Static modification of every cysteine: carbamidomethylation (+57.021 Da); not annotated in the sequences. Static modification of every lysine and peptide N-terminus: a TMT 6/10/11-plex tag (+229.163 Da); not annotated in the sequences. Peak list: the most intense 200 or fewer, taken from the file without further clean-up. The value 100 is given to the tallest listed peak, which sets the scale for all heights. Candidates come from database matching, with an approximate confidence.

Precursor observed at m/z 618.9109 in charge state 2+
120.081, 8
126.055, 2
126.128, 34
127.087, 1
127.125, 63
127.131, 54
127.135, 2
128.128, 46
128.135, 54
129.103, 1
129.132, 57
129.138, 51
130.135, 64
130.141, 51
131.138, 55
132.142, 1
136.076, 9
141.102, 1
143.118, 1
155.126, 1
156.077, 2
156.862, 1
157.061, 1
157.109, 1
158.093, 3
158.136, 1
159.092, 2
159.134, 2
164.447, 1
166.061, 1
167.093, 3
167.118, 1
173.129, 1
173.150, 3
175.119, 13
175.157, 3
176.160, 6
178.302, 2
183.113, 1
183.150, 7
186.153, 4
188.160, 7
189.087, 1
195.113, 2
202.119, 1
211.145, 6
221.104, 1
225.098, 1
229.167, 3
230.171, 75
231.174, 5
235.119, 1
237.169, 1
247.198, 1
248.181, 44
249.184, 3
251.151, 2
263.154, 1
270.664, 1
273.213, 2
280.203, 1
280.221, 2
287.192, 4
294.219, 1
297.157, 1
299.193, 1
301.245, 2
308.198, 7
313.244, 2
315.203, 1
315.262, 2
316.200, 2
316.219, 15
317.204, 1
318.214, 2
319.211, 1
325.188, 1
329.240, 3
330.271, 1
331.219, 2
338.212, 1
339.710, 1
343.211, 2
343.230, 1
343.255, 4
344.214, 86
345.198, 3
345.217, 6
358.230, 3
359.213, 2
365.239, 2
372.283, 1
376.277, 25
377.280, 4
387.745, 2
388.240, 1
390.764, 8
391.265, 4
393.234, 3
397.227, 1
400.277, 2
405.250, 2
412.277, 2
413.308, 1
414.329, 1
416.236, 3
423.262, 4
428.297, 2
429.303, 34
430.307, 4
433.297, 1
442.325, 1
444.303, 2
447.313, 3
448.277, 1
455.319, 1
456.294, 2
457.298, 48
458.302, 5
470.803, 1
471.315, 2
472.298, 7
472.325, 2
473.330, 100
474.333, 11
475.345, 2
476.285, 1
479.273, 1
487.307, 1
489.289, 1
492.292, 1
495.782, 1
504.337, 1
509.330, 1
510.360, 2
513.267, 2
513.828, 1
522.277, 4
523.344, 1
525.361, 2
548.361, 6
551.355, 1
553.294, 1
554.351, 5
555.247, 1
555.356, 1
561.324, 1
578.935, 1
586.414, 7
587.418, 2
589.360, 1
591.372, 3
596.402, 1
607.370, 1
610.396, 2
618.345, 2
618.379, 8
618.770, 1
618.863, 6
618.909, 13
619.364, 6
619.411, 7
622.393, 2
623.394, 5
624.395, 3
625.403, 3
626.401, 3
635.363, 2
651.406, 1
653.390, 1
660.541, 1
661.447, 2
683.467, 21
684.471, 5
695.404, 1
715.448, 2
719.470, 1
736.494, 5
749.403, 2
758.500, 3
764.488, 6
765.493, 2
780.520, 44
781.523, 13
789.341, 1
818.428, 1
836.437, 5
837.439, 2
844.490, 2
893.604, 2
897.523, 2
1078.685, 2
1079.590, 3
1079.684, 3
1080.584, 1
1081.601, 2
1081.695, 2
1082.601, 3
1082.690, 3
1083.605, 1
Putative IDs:
* NLPPLPK (0.99)
Chemical formula: C53[13C]8H103N11[15N]2O13
Mass error: +5.3 ppm
Explained intensity: 75%
Cleavages seen: 6 of 6
Source protein: Inter-alpha-trypsin inhibitor heavy chain H5 (Itih5, Q8BJD1)
Explained peaks: {"126.128": "reporter", "127.125": "reporter", "127.131": "reporter", "127.135": "reporter", "128.128": "reporter", "128.135": "reporter", "129.132": "reporter", "129.138": "reporter", "130.135": "reporter", "130.141": "reporter", "131.138": "reporter", "132.142": "reporter 13C", "167.118": "internal PP-CO", "183.150": "internal LP-CO", "195.113": "internal PP", "211.145": "internal LP", "230.171": "whole tag", "231.174": "whole tag 13C", "308.198": "internal LPP", "316.219": "a1", "344.214": "b1", "345.217": "b1 13C", "376.277": "y1", "377.280": "y1 13C", "390.764": "y5(2+)", "391.265": "y5(2+) 13C", "405.250": "internal PPLP", "429.303": "a2", "430.307": "a2 13C", "455.319": "y2-H2O", "457.298": "b2", "458.302": "b2 13C", "473.330": "y2", "474.333": "y2 13C", "554.351": "b3", "555.356": "b3 13C", "586.414": "y3", "587.418": "y3 13C", "610.396": "p-NH3(2+)", "618.909": "p(2+)", "619.411": "p(2+) 13C", "651.406": "b4", "683.467": "y4", "684.471": "y4 13C", "736.494": "a5", "764.488": "b5", "765.493": "b5 13C", "780.520": "y5", "781.523": "y5 13C", "893.604": "y6"}

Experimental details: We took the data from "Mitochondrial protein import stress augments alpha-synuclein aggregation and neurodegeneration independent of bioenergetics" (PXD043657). Biological source: Mus musculus. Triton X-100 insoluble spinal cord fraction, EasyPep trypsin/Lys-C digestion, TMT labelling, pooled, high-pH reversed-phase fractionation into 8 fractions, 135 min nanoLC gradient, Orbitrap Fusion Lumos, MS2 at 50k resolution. Recorded for this sample: material: spinal cord, Triton X-100 insoluble fraction; extract: 0.5% Triton X-100 insoluble fraction. Protein cleavage by trypsin. Data acquired on Orbitrap Fusion Lumos.